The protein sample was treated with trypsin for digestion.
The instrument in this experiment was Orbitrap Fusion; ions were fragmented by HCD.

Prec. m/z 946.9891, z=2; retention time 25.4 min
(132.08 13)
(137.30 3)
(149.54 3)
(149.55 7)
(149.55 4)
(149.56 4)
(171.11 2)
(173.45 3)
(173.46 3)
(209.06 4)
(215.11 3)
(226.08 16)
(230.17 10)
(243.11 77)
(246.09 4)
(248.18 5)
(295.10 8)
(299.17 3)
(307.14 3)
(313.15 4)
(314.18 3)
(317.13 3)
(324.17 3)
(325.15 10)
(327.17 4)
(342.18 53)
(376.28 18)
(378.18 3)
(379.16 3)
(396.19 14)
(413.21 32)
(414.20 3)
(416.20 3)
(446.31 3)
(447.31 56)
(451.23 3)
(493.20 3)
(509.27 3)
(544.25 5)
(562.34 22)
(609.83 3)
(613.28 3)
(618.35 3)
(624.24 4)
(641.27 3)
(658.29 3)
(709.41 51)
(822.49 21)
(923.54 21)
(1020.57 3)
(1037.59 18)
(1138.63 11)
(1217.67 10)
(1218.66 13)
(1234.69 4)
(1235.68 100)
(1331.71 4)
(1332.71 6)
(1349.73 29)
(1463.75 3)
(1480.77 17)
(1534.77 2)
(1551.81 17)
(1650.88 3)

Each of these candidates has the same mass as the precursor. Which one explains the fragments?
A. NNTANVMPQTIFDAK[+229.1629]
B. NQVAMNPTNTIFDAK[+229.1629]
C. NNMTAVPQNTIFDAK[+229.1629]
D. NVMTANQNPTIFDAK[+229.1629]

(B)
Match counts for b and y ions: 6 for A, 19 for B, 7 for C and 6 for D.

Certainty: 0.99
Explained peaks: 1235.68 [y9] | 243.11 [b2] | 447.31 [y2] | 342.18 [b3] | 709.41 [y4] | 413.21 [b4] | 1349.73 [y10] | 562.34 [y3] | 923.54 [y6] | 822.49 [y5] | 376.28 [y1] | 1037.59 [y7] | 1551.81 [y12] | 1480.77 [y11] | 226.08 [b2-NH3] | 396.19 [b4-NH3] | 1218.66 [y9-NH3] | 1138.63 [y8] | 230.17 [tag ion] | 1217.67 [y9-H2O] | 325.15 [b3-NH3] | 1332.71 [y10-H2O isotope] | 544.25 [b5] | 1331.71 [y10-H2O] | 313.15 [internal-NPT] | 246.09 [internal-MN] | 618.35 [y9++] | 641.27 [b6-NH3] | 416.20 [internal-VAMN] | 1463.75 [y11-NH3] | 414.20 [internal-PTNT] | 609.83 [y9-NH3++] | 1650.88 [y13] | 658.29 [b6] | 314.18 [a3] | 299.17 [internal-QVA] | 215.11 [a2] | 317.13 [internal-AMN] | 1020.57 [y7-NH3] | 324.17 [b3-H2O] | 171.11 [internal-VA] | 1534.77 [y12-NH3]